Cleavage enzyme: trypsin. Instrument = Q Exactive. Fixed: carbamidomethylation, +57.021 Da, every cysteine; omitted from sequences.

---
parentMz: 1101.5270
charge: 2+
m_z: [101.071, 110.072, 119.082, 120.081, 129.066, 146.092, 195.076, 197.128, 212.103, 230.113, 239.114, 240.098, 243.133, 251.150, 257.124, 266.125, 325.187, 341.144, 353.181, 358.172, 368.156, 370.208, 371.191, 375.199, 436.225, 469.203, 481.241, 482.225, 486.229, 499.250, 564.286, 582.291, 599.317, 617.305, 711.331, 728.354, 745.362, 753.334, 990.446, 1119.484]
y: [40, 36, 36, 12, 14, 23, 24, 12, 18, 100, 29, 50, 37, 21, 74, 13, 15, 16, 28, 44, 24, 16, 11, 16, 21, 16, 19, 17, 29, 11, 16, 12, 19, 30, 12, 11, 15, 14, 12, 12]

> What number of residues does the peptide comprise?
19 amino acid residues.

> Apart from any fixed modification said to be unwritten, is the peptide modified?
None.

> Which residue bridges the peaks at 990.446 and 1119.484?
The separation is 129.038, consistent with glutamate (E) at residue mass 129.043.

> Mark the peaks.
y5+ = 617.305, y7+ = 745.362, y9+ = 990.446, y10+ = 1119.484, b2+ = 230.113, b3+ = 358.172, b4+ = 486.229, b5+ = 599.317, b6+ = 728.354, b2-H2O+ = 212.103, b3-NH3+ = 341.144, b4-NH3+ = 469.203, b5-NH3+ = 582.291, b6-NH3+ = 711.331, internal GAH = 266.125, internal QLE-H2O = 353.181, internal QQL = 370.208, internal QLE = 371.191, internal QQLE = 499.250, immonium Q = 101.071, immonium H = 110.072

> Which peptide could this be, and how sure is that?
{"TQQQLELEIENMGAHLNAY": 0.99}

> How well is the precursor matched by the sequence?
The m/z should be 1101.5284 in theory, so the error is -1.3 ppm.